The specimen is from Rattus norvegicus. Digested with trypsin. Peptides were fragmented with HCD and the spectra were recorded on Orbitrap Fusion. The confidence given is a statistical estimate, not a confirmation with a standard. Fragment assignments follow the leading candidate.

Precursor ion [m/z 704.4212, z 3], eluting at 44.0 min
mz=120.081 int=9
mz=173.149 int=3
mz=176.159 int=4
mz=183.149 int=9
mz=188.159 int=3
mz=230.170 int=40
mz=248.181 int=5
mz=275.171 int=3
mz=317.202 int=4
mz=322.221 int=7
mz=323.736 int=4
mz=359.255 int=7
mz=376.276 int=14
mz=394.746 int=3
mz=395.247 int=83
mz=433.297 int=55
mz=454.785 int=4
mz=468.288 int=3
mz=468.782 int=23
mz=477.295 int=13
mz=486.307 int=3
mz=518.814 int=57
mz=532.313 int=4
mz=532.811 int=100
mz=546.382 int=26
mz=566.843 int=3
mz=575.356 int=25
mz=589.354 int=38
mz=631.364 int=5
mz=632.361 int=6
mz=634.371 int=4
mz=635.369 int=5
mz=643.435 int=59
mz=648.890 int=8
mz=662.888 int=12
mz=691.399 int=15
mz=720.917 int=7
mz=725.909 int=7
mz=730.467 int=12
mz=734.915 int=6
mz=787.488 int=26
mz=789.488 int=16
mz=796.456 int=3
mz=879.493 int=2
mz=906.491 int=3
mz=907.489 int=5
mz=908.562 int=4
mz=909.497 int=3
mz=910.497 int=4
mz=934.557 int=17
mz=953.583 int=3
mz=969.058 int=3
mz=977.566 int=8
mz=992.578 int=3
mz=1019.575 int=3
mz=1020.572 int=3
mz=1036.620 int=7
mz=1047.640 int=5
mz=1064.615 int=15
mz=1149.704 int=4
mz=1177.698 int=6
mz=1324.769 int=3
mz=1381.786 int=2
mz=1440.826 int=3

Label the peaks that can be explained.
{"y(1) +K[TMT6plex]": 376.276, "y(2) +G": 433.297, "y(3) +L": 546.382, "y(4) +P": 643.435, "y(4)^2+": 322.221, "y(5) +S": 730.467, "y(6) +G": 787.488, "y(7) +F": 934.557, "y(8) +L": 1047.640, "b(1) +[TMT6plex]-S": 317.202, "b(3) +K[TMT6plex]D": 789.488, "b(3)^2+": 395.247, "b(4)^2+ +F": 468.782, "b(5) +Q": 1064.615, "b(5)^2+": 532.811, "b(6) +L": 1177.698, "b(6)^2+": 589.354, "b(7) +F": 1324.769, "b(7)^2+": 662.888, "b(8) +G": 1381.786, "b(8)^2+": 691.399, "b(9)^2+ +S": 734.915, "b(9)-H2O^2+": 725.909, "a(5)": 1036.620, "a(6)": 1149.704, "imm F": 120.081, "tag ion": 230.170}

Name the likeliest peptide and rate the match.
[TMT6plex]-SK[TMT6plex]DFQLFGSPLGK[TMT6plex]
Match probability: 99%
Not ruled out: none in contention

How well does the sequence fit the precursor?
Theory gives m/z 704.4204; the error is then +1.1 ppm.

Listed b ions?
b1, b3, b4, b5, b6, b7, b8 and b9.

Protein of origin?
Serotransferrin (Tf, P12346), residues 298 to 310; it is shared, with other genes numbering 1.

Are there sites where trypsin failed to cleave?
The number of missed sites is 1: after K2.